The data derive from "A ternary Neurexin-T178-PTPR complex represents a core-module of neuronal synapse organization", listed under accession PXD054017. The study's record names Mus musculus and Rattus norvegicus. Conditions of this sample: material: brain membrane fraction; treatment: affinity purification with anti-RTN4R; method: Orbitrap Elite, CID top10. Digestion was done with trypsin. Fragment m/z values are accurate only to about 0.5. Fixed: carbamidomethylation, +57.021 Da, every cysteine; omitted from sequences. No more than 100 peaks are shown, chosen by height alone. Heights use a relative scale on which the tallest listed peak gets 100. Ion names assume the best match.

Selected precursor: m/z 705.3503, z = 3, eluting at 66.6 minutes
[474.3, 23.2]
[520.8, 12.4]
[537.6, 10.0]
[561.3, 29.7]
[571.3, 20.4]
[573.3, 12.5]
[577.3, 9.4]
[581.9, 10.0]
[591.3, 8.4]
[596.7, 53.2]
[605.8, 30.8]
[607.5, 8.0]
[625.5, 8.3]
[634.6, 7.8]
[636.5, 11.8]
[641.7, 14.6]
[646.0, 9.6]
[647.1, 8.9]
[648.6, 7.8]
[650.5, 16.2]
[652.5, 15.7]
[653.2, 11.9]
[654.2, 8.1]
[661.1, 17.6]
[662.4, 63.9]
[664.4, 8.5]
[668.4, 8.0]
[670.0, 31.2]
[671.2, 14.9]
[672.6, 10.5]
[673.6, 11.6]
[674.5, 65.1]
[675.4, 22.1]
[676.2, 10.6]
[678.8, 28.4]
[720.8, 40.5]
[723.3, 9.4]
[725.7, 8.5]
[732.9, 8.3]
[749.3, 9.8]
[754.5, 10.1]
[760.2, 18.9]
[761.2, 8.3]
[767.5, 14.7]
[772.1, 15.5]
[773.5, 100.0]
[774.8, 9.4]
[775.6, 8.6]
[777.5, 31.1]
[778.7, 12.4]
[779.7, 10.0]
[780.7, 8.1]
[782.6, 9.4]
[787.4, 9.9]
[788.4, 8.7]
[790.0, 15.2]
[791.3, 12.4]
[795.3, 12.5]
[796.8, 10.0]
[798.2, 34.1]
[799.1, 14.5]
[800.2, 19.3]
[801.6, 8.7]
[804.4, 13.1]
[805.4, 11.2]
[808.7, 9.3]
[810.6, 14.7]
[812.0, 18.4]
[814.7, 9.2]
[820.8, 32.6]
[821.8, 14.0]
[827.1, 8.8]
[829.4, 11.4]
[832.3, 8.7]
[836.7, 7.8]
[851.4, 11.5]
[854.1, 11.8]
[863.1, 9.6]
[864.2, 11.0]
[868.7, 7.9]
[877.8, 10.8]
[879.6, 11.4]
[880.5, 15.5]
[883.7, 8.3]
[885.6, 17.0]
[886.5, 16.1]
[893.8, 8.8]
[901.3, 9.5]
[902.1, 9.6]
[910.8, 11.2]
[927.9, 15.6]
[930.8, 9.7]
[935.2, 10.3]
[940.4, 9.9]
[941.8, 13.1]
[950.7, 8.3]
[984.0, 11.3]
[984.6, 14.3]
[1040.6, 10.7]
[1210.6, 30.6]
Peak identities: 474.3 (y4); 561.3 (y5); 773.5 (y7); 880.5 (y16^2+); 520.8 (b9^2+); 571.3 (b10^2+); 671.2 (b12^2+); 720.8 (b13^2+); 777.5 (b14^2+); 820.8 (b15^2+); 927.9 (b17^2+); 984.6 (b18^2+); 868.7 (y8-18); 605.8 (b11-18^2+); 662.4 (b12-18^2+); 674.5 (y6 or y13^2+); 812.0 (y15^2+ or b15-18^2+)
Putative peptide: (fo)-DNPHFQSGETSIVISDVLK
Confidence: likely, 65%